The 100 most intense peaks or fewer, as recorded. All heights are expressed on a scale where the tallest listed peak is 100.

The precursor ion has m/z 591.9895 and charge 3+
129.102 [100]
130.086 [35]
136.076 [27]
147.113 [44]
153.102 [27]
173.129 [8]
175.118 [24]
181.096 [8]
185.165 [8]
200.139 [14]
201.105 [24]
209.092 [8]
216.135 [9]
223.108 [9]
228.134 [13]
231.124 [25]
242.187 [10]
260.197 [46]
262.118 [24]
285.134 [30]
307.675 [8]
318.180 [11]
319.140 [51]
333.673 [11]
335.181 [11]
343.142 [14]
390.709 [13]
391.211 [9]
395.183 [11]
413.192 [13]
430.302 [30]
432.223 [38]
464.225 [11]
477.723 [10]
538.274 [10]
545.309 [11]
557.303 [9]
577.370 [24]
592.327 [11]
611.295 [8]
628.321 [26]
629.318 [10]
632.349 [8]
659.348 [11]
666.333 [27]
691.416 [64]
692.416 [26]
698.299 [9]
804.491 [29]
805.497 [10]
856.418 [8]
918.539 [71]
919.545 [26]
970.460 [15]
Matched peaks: 147.113 is y1 +K | 260.197 is y2 +I | 430.302 is y4 +GI | 577.370 is y5 +F | 691.416 is y6 +N | 804.491 is y7 +I | 918.539 is y8 +N | 216.135 is b2 +SK | 628.321 is b5 +HFQ | 856.418 is b7 +PM | 970.460 is b8 +N | 129.102 is y1-H2O | 130.086 is y1-NH3 | 242.187 is y2-H2O | 335.181 is b3-H2O | 611.295 is b5-NH3 | 318.180 is int(FGI) | 319.140 is int(NFG) | 343.142 is int(PMN) | 413.192 is int(HFQ) | 432.223 is int(INFG) | 629.318 is b5 13C | 692.416 is y6 13C | 805.497 is y7 13C | 919.545 is y8 13C
Top candidate: SKHFQPMNINFGIIK 99%
Mods: none
Molecular formula: C82H128N22O20S
Calculated monoisotopic mass: 1772.9396 Da
Share of listed intensity explained: 64%
Source protein: Methylenetetrahydrofolate--tRNA-(uracil-5-)-methyltransferase TrmFO (trmFO, P05428)
Neutral mass: 1772.947 Da

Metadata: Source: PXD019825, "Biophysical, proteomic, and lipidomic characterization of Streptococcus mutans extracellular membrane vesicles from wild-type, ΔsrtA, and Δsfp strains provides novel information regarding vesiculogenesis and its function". This sample is of Streptococcus mutans serotype C origin. Protein cleavage by trypsin. Measurements were performed with Q Exactive HF as the instrument.